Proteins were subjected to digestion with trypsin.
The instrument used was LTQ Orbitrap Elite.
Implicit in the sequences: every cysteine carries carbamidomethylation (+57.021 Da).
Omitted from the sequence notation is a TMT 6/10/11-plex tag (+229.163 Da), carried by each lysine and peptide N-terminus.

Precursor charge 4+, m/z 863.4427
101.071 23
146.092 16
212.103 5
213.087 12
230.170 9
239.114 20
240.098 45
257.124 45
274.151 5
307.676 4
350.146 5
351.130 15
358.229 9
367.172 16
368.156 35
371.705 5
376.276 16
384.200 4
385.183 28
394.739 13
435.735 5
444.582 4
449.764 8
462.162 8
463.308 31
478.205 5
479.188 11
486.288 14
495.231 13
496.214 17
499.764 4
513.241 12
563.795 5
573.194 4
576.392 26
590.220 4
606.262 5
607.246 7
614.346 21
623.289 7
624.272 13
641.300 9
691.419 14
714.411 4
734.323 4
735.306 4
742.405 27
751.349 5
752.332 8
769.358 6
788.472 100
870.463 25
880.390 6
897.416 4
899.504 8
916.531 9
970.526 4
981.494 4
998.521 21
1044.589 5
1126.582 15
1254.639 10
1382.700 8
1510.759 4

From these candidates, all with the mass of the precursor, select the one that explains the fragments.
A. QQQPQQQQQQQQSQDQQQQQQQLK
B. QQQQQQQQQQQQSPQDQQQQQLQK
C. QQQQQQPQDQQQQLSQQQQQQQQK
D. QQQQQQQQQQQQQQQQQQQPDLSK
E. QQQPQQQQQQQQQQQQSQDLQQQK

D, that is, QQQQQQQQQQQQQQQQQQQPDLSK. Ion types: b and y; matched: 4 for A, 11 for B, 7 for C, 18 for D and 4 for E.

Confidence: confident, 99%
Assignments: {"788.47": "y5+", "257.12": "QQ internal", "463.31": "y2+", "385.18": "QQQ internal", "742.41": "b4+", "576.39": "y3+", "870.46": "b5+", "101.07": "Q immonium", "614.35": "b3+", "998.52": "b6+", "376.28": "y1+", "1126.58": "b7+", "486.29": "b2+", "691.42": "y4+", "394.74": "y5++", "513.24": "QQQQ internal", "213.09": "PD internal", "1254.64": "b8+", "358.23": "b1+", "230.17": "tag ion", "916.53": "y6+", "1382.70": "b9+", "449.76": "y6-H2O++", "899.50": "y6-NH3+", "1044.59": "y7+", "1510.76": "b10+", "714.41": "a4+", "970.53": "a6+", "981.49": "b6-NH3+"}